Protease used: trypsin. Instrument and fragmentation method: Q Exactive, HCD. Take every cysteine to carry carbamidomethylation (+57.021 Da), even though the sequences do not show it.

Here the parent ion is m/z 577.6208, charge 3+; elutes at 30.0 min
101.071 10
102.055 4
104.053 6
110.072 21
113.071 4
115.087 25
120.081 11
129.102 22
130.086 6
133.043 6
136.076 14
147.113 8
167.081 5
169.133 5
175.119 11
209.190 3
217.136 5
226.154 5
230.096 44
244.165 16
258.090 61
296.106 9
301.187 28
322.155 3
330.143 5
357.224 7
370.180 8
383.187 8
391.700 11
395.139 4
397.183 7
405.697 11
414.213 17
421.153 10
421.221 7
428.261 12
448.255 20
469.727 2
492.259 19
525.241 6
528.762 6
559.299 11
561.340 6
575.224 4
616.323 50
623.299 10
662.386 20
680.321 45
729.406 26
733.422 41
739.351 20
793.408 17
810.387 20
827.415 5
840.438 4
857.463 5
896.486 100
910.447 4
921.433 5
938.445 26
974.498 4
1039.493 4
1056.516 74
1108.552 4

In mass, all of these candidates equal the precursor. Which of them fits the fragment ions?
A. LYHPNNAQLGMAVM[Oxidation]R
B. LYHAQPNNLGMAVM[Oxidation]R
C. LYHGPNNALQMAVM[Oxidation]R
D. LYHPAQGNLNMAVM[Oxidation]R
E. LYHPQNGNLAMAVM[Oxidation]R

It is A, LYHPNNAQLGMAVM[Oxidation]R. Counting the matched b and y ions gives 15 for A, 11 for B, 7 for C, 7 for D and 9 for E.

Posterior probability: 99%
Annotation: 101.071 imm. Q, 104.053 imm. M, 110.072 imm. H, 136.076 imm. Y, 175.119 y1, 322.155 y2, 357.224 y3-CH4SO, 370.180 b6++, 397.183 b7-NH3++, 405.697 b7++, 414.213 b3, 421.221 y3, 428.261 y4-CH4SO, 469.727 b8++, 492.259 y4, 525.241 internal PNNAQ, 559.299 y5-CH4SO, 616.323 y6-CH4SO, 623.299 y5, 680.321 y6, 729.406 y7-CH4SO, 739.351 b6, 793.408 y7, 810.387 b7, 857.463 y8-CH4SO, 910.447 a8, 938.445 b8, 1108.552 b10